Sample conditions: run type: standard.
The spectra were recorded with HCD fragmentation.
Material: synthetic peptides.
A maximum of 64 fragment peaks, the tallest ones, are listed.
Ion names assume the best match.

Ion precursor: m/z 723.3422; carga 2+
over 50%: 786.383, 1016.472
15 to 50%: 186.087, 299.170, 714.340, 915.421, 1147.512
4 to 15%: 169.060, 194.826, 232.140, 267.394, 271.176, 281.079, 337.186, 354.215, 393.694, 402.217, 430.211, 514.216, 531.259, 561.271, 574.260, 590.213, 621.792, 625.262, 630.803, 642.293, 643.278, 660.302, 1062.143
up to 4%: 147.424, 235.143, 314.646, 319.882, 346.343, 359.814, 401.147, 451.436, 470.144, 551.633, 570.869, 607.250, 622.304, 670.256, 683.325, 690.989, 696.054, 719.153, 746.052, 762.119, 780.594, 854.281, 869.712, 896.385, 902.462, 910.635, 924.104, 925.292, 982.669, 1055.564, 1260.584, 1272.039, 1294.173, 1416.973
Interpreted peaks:
y2 +GR: 232.140
y5 +NSQ: 561.271
y7 +PQ: 786.383
y7²⁺: 393.694
y8 +E: 915.421
y9 +T: 1016.472
y10 +M: 1147.512
y10²⁺: 574.260
y11 +I: 1260.584
y11²⁺: 630.803
b2 +AN: 186.087
b3 +I: 299.170
b4 +M: 430.211
b5 +T: 531.259
b6 +E: 660.302
y11-H2O²⁺: 621.792
b2-NH3: 169.060
b6-H2O: 642.293
b6-NH3: 643.278
a3: 271.176
a4: 402.217
parent-H2O²⁺: 714.340
Peptide: ANIMTEPQNSQGR, probability 0.99
Formula: C57H96N20O22S
Explained intensity: 70%
Measured neutral mass: 1444.670 Da
Residues whose order the peaks leave open: A1-N2, P7-Q8, N9-Q11, G12-R13